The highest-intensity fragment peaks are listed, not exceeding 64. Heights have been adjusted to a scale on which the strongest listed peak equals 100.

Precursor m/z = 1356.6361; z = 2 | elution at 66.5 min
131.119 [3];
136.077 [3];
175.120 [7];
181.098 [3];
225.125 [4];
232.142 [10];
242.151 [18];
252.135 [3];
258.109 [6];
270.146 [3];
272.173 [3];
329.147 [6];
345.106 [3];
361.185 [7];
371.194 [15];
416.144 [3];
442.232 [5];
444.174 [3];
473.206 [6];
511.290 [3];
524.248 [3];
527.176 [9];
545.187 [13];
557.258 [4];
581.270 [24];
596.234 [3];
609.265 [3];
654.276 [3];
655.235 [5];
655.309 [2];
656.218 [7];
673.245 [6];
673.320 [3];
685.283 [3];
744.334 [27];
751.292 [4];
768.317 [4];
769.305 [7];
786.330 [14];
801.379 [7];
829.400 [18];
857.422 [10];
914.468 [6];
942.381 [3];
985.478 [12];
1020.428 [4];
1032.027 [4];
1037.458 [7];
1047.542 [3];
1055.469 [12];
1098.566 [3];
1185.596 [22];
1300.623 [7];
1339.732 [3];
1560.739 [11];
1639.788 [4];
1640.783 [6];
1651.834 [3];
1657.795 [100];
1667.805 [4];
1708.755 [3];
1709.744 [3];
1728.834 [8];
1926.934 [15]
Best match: IQEADNDPTAPPYDSIQIYGYEGR
Confidence: high
Alternative assignments: nothing close
Chemical formula: C119H174N30O43 | Mass error: +8.3 ppm | Explained intensity: 80% | Protein: Cadherin-11 (CDH11, P55287) | Position in protein: 725-748 | Organism: Homo sapiens | Measured neutral mass: 2711.258 Da | Order taken from the database: I1-Q2, N6-D7, P8-T9, P12-Y13
Assignments:
131.119 [3] "?";
136.077 [3] "Y immonium";
175.120 [7] "y1";
181.098 [3] "?";
225.125 [4] "b2-NH3";
232.142 [10] "y2";
242.151 [18] "b2";
252.135 [3] "int PTA-H2O";
258.109 [6] "int QE";
270.146 [3] "int PTA";
272.173 [3] "?";
329.147 [6] "int QEA";
345.106 [3] "int DND";
361.185 [7] "y3";
371.194 [15] "b3";
416.144 [3] "int ADND";
442.232 [5] "b4";
444.174 [3] "int QEAD";
473.206 [6] "int PPYD";
511.290 [3] "?";
524.248 [3] "y4";
527.176 [9] "?";
545.187 [13] "?";
557.258 [4] "b5";
581.270 [24] "y5";
596.234 [3] "?";
609.265 [3] "?";
654.276 [3] "b6-NH3";
655.235 [5] "?";
655.309 [2] "?";
656.218 [7] "?";
673.245 [6] "?";
673.320 [3] "int PPYDSI";
685.283 [3] "?";
744.334 [27] "y6";
751.292 [4] "?";
768.317 [4] "b7-H2O";
769.305 [7] "b7-NH3";
786.330 [14] "b7";
801.379 [7] "?";
829.400 [18] "y14++";
857.422 [10] "y7";
914.468 [6] "?";
942.381 [3] "?";
985.478 [12] "y8";
1020.428 [4] "?";
1032.027 [4] "?";
1037.458 [7] "b10-H2O";
1047.542 [3] "?";
1055.469 [12] "b10";
1098.566 [3] "y9";
1185.596 [22] "y10";
1300.623 [7] "y11";
1339.732 [3] "?";
1560.739 [11] "y13";
1639.788 [4] "y14-H2O";
1640.783 [6] "y14-H2O iso1";
1651.834 [3] "?";
1657.795 [100] "y14";
1667.805 [4] "?";
1708.755 [3] "?";
1709.744 [3] "?";
1728.834 [8] "y15";
1926.934 [15] "y17"

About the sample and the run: The specimen is from Homo sapiens. The digest was prepared with trypsin. Fragmentation mode: HCD.